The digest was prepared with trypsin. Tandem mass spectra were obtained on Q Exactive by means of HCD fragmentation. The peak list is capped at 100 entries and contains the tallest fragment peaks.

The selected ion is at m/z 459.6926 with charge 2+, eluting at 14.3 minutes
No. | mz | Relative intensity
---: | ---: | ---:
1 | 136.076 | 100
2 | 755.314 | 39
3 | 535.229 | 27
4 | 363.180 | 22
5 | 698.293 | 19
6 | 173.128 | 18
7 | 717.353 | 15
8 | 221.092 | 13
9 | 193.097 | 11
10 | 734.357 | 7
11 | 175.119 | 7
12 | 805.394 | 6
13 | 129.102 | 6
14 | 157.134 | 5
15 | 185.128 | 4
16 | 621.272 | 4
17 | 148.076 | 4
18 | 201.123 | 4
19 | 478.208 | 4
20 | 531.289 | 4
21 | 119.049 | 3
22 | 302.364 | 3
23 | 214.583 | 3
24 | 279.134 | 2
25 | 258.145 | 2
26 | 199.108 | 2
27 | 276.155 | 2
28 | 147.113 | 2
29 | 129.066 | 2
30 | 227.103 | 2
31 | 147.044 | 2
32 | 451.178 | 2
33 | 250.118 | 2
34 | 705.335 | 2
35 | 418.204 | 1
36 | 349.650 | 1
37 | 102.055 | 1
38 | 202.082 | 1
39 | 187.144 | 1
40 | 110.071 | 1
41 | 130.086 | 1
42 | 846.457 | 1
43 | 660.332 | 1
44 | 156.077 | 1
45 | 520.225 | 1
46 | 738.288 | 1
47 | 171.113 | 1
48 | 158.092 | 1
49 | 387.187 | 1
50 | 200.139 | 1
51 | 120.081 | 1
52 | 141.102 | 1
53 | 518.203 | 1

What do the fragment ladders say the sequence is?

Precursor at m/z 459.6926 and 2+, hence neutral mass 917.371 Da.

Start at 19.018 (water plus a proton) and follow the y series from the C-terminus:
y1 175.119: +156.101 = R
y3 363.180: +188.061 = perhaps G + M, or S + T (order unknown)
y4 478.208: +115.028 = D
y5 535.229: +57.021 = G
y6 698.293: +163.064 = Y
y7 755.314: +57.021 = G
Step from the last y ion to MH+: 163.06 = Y

So far the sequence reads YGYGD[188.061 Da]R, with masses in place of the unread parts.

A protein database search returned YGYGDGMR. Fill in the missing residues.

188.061 = GM (calculated 188.062)
Total: 917.370 Da calculated, 917.371 Da from the precursor.

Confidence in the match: 99%
Ions assigned: 136.076: immonium Y, 158.092: y1-NH3, 175.119: y1, 193.097: a2, 221.092: b2, 349.650: y6(2+), 363.180: y3, 451.178: precursor-NH3(2+), 478.208: y4, 518.203: y5-NH3, 535.229: y5, 698.293: y6, 738.288: y7-NH3, 755.314: y7